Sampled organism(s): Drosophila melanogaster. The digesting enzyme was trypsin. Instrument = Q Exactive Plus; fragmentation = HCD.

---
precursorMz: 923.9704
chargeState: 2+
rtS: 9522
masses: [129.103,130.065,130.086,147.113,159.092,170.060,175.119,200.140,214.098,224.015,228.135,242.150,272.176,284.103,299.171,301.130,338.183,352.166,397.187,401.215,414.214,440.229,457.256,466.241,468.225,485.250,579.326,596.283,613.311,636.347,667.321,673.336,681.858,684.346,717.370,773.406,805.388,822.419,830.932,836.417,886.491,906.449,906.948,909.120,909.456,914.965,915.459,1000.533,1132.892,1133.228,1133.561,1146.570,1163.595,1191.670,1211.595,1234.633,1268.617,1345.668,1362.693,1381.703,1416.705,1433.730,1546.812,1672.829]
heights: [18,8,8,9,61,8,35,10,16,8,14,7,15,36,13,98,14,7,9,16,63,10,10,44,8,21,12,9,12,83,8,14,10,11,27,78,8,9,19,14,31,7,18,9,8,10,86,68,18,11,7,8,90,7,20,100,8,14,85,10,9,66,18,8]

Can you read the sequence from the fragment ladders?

For precursor m/z 923.9704 and charge 2+: neutral mass 1845.926 Da.

Starting from water plus a proton (19.018), the y series reads from the C-terminus:
y1 175.119: +156.101 = R
y2 338.183: +163.064 = Y
y3 466.241: +128.058 = Q
y4 579.326: +113.085 = L/I
y5 636.347: +57.021 = G
y6 773.406: +137.059 = H
y7 886.491: +113.085 = L/I
y8 1000.533: +114.042 = N
y9 1163.595: +163.062 = Y
y10 1234.633: +71.038 = A
y11 1362.693: +128.060 = Q
y12 1433.730: +71.037 = A
y13 1546.812: +113.082 = L/I
Last y ion to whole peptide (MH+): 300.12 = a gap (could be H + Y, or N + W, in either order)

Here is the b series, read from the N-terminus and starting from a proton (1.007):
b2 301.130: +300.123 = a gap (could be H + Y, or N + W, in either order)
b3 414.214: +113.084 = L/I
b4 485.250: +71.036 = A
b5 613.311: +128.061 = Q
b6 684.346: +71.035 = A
b 1211.595: +527.249 = residues not identified by this step
b 1268.617: +57.022 = G
b 1381.703: +113.086 = L/I
b 1672.829: +291.126 = a gap (could be Q + Y, in either order)
From: last b ion; to: whole peptide (MH+ - H2O); difference: 156.09 = R

From these steps alone: {300.123}LAQAYNLHGLQYR. Mass does not tell L from I, so L stands for either.

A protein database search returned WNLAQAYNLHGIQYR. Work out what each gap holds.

WN weighs 300.122, for the gap of 300.123.
Whole peptide: calculated 1845.927 Da, measured 1845.926.

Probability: 99%
Peak assignments: y_1 at 175.119, y_2 at 338.183, y_3 at 466.241, y_4 at 579.326, y_5 at 636.347, y_6 at 773.406, y_7 at 886.491, y_8 at 1000.533, y_9 at 1163.595, y_10 at 1234.633, y_11 at 1362.693, y_12 at 1433.730, y_12++ at 717.370, y_13 at 1546.812, y_14++ at 830.932, b_2 at 301.130, b_3 at 414.214, b_4 at 485.250, b_5 at 613.311, b_6 at 684.346, b_10 at 1211.595, b_11 at 1268.617, b_12 at 1381.703, b_14 at 1672.829, y_9-NH3 at 1146.570, y_11-NH3 at 1345.668, y_11-NH3++ at 673.336, y_12-NH3 at 1416.705, y_14-NH3++ at 822.419, b_2-NH3 at 284.103, b_3-NH3 at 397.187, b_4-NH3 at 468.225, b_5-NH3 at 596.283, b_6-NH3 at 667.321, a_4 at 457.256, p-H2O++ at 914.965, p-NH3++ at 915.459, internal-NL-CO at 200.140, internal-NL at 228.135, internal-IQ at 242.150, internal-NLA at 299.171, imm(W) at 159.092